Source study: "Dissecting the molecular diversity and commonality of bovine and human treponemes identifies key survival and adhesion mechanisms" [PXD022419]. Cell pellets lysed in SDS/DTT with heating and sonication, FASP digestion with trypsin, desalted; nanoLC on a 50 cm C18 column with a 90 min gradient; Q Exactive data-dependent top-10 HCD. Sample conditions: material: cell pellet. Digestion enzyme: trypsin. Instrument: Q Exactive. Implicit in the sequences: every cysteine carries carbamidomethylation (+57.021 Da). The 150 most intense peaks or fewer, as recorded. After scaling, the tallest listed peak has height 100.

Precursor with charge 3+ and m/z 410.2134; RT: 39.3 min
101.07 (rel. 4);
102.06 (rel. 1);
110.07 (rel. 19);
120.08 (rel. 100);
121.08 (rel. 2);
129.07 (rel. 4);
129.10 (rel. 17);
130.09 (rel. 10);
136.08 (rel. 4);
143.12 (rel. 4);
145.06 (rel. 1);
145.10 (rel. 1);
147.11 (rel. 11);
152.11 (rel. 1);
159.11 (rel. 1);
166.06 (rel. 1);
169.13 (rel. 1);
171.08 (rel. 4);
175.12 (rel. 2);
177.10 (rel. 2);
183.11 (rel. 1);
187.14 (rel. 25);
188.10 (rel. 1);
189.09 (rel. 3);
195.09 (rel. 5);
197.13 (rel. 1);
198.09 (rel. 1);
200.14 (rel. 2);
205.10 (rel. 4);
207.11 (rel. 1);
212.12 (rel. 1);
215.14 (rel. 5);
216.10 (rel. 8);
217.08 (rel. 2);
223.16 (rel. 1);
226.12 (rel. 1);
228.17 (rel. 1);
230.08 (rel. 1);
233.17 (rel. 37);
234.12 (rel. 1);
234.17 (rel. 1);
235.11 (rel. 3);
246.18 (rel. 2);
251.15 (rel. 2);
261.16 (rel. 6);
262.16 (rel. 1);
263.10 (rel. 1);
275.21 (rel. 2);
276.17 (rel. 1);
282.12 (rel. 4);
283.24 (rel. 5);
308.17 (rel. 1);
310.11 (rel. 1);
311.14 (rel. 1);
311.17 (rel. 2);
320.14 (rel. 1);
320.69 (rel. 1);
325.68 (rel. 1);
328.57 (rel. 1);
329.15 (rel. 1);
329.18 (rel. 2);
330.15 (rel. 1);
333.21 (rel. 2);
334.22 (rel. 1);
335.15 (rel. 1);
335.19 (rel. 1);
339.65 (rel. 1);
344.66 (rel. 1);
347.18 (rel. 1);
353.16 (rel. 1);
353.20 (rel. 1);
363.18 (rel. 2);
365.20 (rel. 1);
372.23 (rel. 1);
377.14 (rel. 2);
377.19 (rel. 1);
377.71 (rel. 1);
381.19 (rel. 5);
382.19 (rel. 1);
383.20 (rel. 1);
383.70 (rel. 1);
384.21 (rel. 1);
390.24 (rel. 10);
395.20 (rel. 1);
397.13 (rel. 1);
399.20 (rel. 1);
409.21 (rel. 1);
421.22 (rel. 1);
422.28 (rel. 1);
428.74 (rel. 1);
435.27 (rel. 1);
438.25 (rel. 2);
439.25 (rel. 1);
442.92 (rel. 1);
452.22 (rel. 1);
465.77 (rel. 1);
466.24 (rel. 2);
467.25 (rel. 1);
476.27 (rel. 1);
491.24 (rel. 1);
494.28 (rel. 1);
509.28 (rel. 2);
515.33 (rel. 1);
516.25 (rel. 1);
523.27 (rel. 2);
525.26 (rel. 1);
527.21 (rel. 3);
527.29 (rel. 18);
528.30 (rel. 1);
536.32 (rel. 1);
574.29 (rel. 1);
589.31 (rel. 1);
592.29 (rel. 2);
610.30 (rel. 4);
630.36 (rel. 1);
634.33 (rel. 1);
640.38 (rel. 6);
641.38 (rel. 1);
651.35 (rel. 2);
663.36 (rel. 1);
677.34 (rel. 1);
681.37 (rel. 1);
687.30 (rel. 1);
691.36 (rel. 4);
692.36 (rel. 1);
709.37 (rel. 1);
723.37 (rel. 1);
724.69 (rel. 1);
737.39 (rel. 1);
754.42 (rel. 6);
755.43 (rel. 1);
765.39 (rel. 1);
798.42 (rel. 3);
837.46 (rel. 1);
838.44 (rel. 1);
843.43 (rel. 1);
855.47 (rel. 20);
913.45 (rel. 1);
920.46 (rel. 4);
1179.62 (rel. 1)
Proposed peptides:
1. TLTDFDNFKK, confident
Share of listed intensity explained: 39% | Bond coverage: 8 of 9 | Order not shown by the fragments: T1-L2
Peak annotations: 120.08 is immonium F, 121.08 is immonium F isotope, 129.10 is y1-H2O+, 130.09 is y1-NH3+, 147.11 is y1+, 187.14 is a2+, 197.13 is b2-H2O+, 215.14 is b2+, 275.21 is y2+, 377.14 is int. FDN, 422.28 is y3+, 536.32 is y4+, 634.33 is y5-NH3+, 651.35 is y5+, 798.42 is y6+, 913.45 is y7+
Probably co-isolated: LFITNIHGSVK, 3+, precursor 410.24. Ions: 246.18 is y2+, 261.16 is b2+, 333.21 is y3+, 390.24 is y4+, 527.29 is y5+, 640.38 is y6+, 754.42 is y7+, 855.47 is y8+